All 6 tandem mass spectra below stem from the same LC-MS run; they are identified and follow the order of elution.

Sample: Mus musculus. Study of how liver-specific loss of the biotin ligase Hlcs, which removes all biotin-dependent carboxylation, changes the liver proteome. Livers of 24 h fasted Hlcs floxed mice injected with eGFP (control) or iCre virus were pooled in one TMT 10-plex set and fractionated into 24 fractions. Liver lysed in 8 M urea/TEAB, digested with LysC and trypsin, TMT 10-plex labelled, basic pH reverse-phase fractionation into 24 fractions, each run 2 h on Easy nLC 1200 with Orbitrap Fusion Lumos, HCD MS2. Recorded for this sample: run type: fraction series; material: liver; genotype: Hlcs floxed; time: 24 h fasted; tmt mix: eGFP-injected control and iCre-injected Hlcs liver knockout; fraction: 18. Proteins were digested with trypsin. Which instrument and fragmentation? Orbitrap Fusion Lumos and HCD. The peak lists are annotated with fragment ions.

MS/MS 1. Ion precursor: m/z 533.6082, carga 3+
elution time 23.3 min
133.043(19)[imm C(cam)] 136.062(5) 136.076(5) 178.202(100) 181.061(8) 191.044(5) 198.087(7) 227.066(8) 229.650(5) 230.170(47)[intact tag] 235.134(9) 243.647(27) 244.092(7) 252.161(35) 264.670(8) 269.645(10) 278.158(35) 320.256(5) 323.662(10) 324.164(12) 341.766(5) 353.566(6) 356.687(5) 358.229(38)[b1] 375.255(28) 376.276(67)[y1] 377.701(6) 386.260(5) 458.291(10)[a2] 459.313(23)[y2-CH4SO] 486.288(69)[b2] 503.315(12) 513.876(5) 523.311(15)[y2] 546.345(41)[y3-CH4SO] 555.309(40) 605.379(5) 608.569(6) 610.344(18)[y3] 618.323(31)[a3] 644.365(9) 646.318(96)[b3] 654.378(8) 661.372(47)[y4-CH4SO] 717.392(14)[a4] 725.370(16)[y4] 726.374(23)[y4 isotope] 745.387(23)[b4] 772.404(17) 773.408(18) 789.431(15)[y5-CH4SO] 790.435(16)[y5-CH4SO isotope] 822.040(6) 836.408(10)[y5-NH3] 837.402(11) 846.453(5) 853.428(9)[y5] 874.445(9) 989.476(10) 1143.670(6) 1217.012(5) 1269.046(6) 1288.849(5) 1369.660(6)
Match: (tmt)-QQC(cam)VQDSM(ox)K(tmt) picked at isotope +1 [confident, 99%]

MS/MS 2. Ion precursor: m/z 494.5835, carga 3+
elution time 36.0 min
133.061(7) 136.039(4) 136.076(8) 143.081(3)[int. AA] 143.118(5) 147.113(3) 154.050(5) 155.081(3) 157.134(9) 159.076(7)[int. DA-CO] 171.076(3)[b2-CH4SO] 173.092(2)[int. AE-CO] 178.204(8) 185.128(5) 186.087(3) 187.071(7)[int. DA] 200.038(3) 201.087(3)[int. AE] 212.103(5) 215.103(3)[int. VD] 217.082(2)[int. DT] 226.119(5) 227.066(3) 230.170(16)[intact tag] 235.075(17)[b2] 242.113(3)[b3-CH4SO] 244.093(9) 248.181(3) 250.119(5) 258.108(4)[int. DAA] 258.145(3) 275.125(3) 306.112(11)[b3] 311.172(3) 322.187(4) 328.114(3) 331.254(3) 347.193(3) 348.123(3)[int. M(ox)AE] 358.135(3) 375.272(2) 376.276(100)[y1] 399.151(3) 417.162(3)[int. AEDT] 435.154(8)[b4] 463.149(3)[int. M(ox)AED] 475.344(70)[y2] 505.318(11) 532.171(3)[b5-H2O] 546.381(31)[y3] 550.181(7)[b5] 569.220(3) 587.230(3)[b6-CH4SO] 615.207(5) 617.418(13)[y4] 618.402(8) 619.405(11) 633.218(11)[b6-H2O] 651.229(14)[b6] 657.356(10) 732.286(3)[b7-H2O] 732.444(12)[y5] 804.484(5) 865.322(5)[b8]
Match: SM(ox)AEDTVDAAVK(tmt) [confident, 99%]

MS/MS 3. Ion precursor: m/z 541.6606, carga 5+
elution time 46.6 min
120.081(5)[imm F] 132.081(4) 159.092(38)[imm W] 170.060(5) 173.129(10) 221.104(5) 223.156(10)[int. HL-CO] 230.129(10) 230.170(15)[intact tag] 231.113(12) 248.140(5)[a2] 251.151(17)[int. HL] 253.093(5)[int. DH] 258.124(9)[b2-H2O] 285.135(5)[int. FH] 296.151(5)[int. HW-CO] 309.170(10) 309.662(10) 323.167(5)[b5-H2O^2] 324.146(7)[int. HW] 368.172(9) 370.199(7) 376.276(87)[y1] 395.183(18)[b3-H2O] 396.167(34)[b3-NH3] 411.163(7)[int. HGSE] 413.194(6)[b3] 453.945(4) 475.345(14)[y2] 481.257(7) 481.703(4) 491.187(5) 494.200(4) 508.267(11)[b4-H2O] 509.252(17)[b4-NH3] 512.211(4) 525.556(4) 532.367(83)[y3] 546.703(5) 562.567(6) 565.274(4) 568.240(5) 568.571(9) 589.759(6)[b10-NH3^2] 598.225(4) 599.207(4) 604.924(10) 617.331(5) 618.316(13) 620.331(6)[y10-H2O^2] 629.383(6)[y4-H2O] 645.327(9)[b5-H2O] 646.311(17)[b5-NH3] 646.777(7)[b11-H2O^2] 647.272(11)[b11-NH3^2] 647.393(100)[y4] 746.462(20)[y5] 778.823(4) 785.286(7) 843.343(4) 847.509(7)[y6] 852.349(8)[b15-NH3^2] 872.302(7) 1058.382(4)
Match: QFHLHWGSSDDHGSEHTVDGVK(tmt) [fairly confident, 90%]

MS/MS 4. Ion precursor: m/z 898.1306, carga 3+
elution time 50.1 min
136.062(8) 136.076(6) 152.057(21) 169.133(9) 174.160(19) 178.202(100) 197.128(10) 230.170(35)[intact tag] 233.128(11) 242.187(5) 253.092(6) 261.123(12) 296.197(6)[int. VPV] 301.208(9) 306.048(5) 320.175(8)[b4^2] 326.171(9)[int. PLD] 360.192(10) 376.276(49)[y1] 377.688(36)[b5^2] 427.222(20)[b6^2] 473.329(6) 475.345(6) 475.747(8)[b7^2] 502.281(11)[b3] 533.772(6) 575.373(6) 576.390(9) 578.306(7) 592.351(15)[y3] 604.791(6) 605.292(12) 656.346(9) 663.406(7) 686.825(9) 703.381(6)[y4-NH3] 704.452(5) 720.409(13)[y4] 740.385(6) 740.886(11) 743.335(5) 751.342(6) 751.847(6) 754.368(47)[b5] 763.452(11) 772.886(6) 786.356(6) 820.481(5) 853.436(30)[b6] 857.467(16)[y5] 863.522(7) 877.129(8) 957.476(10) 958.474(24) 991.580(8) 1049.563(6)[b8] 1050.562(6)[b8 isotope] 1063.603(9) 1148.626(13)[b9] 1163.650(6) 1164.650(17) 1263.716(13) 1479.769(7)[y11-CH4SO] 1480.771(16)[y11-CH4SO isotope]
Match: (tmt)-GSQHDVPVVPLDM(ox)VDHQTDK(tmt) picked at isotope +1 [confident, 98%]

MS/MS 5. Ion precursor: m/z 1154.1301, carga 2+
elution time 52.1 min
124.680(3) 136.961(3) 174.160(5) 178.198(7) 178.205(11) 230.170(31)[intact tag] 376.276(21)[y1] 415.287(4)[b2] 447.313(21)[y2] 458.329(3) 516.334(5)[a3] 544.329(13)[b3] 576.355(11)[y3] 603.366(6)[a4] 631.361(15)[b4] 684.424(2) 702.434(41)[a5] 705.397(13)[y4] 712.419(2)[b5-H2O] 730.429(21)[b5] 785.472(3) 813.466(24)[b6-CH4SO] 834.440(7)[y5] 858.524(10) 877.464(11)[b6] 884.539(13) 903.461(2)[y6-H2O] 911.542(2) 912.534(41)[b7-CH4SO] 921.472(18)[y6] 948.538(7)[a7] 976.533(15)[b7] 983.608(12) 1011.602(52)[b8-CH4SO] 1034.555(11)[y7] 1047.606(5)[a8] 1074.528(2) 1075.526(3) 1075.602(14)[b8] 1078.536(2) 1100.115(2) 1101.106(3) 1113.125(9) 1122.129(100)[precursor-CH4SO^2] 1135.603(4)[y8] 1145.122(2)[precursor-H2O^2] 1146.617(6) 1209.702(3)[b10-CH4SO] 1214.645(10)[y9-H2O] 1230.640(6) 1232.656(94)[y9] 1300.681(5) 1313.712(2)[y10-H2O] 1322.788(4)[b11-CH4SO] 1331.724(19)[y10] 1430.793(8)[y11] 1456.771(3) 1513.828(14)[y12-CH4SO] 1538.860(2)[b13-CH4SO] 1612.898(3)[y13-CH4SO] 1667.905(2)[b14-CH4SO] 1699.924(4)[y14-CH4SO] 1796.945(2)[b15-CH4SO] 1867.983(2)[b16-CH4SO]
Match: K(tmt)GESVM(ox)VVPTLSEEEAK(tmt) [fairly confident, 95%]

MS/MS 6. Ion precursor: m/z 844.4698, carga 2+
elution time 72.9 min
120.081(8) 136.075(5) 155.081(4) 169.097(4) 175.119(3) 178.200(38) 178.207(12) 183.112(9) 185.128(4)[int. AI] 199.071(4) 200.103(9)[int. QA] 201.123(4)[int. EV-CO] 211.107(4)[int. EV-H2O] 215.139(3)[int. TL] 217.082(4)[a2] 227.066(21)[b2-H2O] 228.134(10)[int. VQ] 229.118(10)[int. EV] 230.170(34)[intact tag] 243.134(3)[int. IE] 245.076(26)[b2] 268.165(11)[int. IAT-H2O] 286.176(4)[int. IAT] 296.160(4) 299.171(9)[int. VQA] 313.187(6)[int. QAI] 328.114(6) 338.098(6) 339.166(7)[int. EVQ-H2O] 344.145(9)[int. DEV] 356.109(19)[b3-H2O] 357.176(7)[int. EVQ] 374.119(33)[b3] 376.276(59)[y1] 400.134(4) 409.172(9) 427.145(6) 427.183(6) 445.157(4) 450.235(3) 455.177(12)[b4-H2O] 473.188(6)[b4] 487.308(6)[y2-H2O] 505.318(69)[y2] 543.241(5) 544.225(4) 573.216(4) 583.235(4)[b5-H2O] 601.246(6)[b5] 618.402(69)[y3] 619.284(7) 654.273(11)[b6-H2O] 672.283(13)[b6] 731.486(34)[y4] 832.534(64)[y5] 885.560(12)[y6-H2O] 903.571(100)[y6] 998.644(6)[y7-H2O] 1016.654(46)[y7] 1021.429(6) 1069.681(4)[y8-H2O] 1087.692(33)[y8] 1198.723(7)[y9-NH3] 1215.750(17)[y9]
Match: EDEVQAIATLIEK(tmt) [confident, 99%]